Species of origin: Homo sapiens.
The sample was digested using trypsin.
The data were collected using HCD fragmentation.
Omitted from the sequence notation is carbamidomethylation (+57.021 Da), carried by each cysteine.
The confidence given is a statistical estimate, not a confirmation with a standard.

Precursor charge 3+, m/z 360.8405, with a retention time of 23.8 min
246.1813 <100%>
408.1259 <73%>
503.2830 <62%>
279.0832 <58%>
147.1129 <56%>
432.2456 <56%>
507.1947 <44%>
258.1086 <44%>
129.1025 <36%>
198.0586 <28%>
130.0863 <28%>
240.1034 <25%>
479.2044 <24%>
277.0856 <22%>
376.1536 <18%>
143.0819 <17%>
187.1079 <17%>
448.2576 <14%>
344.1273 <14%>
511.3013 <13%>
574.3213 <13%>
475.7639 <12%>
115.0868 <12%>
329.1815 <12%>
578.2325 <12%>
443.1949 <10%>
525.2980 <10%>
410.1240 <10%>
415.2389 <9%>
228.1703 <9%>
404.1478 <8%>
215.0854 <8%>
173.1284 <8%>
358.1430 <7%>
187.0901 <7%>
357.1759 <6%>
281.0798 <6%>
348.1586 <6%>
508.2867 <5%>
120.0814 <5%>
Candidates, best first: {"M(+15.99)MEVAAADVK": "75%", "MM(+15.99)EVAAADVK": "20%"}
Protein match: Cytosolic non-specific dipeptidase (CNDP2, Q96KP4) | Measured neutral mass: 1079.500 Da
Explained peaks, taking the likeliest candidate:
147.1129 → y1+
246.1813 → y2+
432.2456 → y4+
503.2830 → y5+
574.3213 → y6+
279.0832 → b2+
408.1259 → b3+
507.1947 → b4+
578.2325 → b5+
129.1025 → y1-H2O+
130.0863 → y1-NH3+
228.1703 → y2-H2O+
215.0854 → b2-CH4SO+
344.1273 → b3-CH4SO+
443.1949 → b4-CH4SO+
115.0868 → int AA-CO
143.0819 → int AA
258.1086 → int AAD
357.1759 → int AADV